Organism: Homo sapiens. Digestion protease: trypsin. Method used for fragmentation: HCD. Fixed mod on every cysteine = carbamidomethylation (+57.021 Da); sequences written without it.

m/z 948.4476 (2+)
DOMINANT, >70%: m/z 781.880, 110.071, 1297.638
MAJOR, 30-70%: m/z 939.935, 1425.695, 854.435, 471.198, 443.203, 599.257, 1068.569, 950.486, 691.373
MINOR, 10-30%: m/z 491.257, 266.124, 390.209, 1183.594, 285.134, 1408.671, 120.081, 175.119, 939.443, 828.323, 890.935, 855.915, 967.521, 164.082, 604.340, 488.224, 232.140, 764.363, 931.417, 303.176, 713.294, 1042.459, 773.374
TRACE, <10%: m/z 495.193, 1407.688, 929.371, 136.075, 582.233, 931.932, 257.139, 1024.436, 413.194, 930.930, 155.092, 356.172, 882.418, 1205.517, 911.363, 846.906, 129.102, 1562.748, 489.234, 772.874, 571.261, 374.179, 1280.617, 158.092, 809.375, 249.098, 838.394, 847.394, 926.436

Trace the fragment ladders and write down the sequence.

Precursor m/z 948.4476 at 2+ works out to 1894.881 Da neutral mass.

Starting from water plus a proton (19.018), the y series reads from the C-terminus:
y1 175.119: +156.101 = R
y2 232.140: +57.021 = G
y3 303.176: +71.036 = A
y4 390.209: +87.033 = S
y5 491.257: +101.048 = T
y6 604.340: +113.083 = L/I
y7 691.373: +87.033 = S
y8 854.435: +163.062 = Y
y9 967.521: +113.086 = L/I
y10 1068.569: +101.048 = T
y11 1183.594: +115.025 = D
y12 1297.638: +114.044 = N
y13 1425.695: +128.057 = Q
y14 1562.748: +137.053 = H
From the last y ion to the intact peptide (MH+): 333.14 = possibly F + W

b ions: N-terminus first, starting mass one proton (1.007):
b ion 471.198: +470.191 = an unread stretch
b ion 599.257: +128.059 = Q
b ion 713.294: +114.037 = N
b ion 828.323: +115.029 = D
b ion 929.371: +101.048 = T
b ion 1042.459: +113.088 = L/I
b ion 1205.517: +163.058 = Y

Together the steps give <gap 333.14>HQNDTLYSLTSAGR, with each open stretch written as its mass. L is written for L/I.

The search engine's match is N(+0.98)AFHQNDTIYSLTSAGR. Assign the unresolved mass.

N(+0.98)AF weighs 333.132, for the gap of 333.14.
Calculated mass 1894.881 Da; observed 1894.881 Da.

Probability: 99%
Peak identities: 175.119 = y1; 232.140 = y2; 303.176 = y3; 390.209 = y4; 491.257 = y5; 604.340 = y6; 691.373 = y7; 854.435 = y8; 967.521 = y9; 1068.569 = y10; 1183.594 = y11; 1297.638 = y12; 1425.695 = y13; 1562.748 = y14; 781.880 = y14^2+; 890.935 = y16^2+; 471.198 = b4; 599.257 = b5; 713.294 = b6; 828.323 = b7; 929.371 = b8; 1042.459 = b9; 1205.517 = b10; 158.092 = y1-NH3; 950.486 = y9-NH3; 1280.617 = y12-NH3; 1407.688 = y13-H2O; 1408.671 = y13-NH3; 772.874 = y14-H2O^2+; 773.374 = y14-NH3^2+; 846.906 = y15-NH3^2+; 882.418 = y16-NH3^2+; 582.233 = b5-NH3; 911.363 = b8-H2O; 443.203 = a4; 571.261 = a5; 939.443 = prec-H2O^2+; 939.935 = prec-NH3^2+; 257.139 = int(FH-CO); 266.124 = int(HQ); 285.134 = int(FH); 356.172 = int(AFH); 413.194 = int(FHQ); 495.193 = int(HQND); 110.071 = Imm-H; 120.081 = Imm-F; 136.075 = Imm-Y